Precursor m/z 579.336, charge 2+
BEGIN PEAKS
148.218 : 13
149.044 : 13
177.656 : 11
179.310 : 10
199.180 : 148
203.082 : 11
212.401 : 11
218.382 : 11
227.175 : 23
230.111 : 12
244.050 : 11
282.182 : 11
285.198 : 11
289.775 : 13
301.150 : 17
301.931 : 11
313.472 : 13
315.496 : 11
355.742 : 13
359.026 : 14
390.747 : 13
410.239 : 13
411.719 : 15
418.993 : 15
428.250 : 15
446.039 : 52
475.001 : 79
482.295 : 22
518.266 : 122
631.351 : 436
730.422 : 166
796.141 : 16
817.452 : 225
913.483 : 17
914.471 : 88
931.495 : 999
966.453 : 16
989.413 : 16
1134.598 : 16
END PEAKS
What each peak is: 518.266: y4, 631.351: y5 +I, 730.422: y6 +V, 817.452: y7 +S, 931.495: y8 +N, 227.175: b2 +LI, 428.250: b4 +NS, 913.483: y8-H2O, 914.471: y8-NH3, 410.239: b4-H2O, 199.180: a2, 230.111: int(QT), 301.150: int(NSV)
Candidate: LINSVINQTR (prob. 0.99)
Modified residues: none
Theoretical neutral mass: 1156.6564 Da
Intensity explained: 84%
Bonds covered: 5 of 9
Observed mass: 1156.657 Da

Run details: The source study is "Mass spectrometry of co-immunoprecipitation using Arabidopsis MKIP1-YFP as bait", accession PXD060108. Sample from Arabidopsis thaliana. Sample details: strain: Col-0; extract: anti-YFP co-immunoprecipitate. Enzyme used for proteolysis: trypsin. Instrument = Q Exactive. Fragment m/z values are singly charged equivalents where a charge could be assigned, and as recorded otherwise.